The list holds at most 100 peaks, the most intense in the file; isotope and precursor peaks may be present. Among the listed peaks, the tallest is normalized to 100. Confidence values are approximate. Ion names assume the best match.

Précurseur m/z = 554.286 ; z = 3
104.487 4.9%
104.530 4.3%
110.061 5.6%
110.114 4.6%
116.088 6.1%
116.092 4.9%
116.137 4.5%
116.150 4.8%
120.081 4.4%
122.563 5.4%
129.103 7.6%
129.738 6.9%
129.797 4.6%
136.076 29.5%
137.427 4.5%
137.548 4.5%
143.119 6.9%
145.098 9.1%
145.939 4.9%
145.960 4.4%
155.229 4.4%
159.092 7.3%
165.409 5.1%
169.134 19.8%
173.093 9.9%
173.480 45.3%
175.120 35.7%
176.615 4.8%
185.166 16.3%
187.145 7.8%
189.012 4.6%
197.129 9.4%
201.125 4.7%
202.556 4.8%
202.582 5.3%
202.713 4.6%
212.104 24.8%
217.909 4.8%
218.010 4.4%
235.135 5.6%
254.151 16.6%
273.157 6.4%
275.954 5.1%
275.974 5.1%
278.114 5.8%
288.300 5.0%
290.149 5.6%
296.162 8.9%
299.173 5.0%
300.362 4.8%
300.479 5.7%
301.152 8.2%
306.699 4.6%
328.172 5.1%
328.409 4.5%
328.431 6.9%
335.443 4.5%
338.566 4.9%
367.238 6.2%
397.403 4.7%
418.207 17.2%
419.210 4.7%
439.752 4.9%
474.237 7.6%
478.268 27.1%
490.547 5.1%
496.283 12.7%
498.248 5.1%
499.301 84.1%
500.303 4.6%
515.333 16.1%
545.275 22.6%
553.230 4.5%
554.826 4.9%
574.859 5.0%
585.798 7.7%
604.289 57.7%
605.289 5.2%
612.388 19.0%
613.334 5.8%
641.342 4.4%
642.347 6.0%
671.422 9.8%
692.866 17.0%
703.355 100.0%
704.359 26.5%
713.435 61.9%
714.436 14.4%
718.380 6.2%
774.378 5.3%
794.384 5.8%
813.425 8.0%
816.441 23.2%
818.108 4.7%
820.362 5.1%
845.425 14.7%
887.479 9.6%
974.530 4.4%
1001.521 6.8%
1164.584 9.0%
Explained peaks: 175.12: y1+ +R, 290.15: y2+ +D, 418.21: y3+ +Q, 604.29: y4+ +W, 703.36: y5+ +V, 816.44: y6+ +I, 887.48: y7+ +A, 1001.52: y8+ +N, 1164.58: y9+ +Y, 173.09: b2+ +AT, 301.15: b4+ +GA, 774.38: b8+, 845.43: b9+ +A, 212.10: b3-H2O+, 145.10: a2+, 273.16: a4+, 299.17: NAI internal, 474.24: PVYN internal, 545.28: PVYNA internal, 136.08: Y immonium, 159.09: W immonium, 419.21: y3+ 13C, 605.29: y4+ 13C, 704.36: y5+ 13C
Peptide candidates:
- ATGAPVYNAIVWQDR (99%)
Intensity explained: 39%
From protein: Glycerol kinase (glpK, Q726H4)
Location: 91-105
Protein's organism: Nitratidesulfovibrio vulgaris
Measured neutral mass: 1659.836 Da

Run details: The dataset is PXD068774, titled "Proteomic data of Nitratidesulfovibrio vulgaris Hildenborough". Material from Nitratidesulfovibrio vulgaris str. Hildenborough was analysed. Conditions of this sample: strain: Hildenborough DSM 644; material: whole cell pellet; treatment: no sulfamethoxazole; dose: 0 µM; medium: hydrogen, acetate, sulfate; time: day 31, late stationary phase; extract: tryptic digest of crude extract. The digestion used trypsin. Tandem mass spectra were obtained on Orbitrap Fusion by means of HCD fragmentation.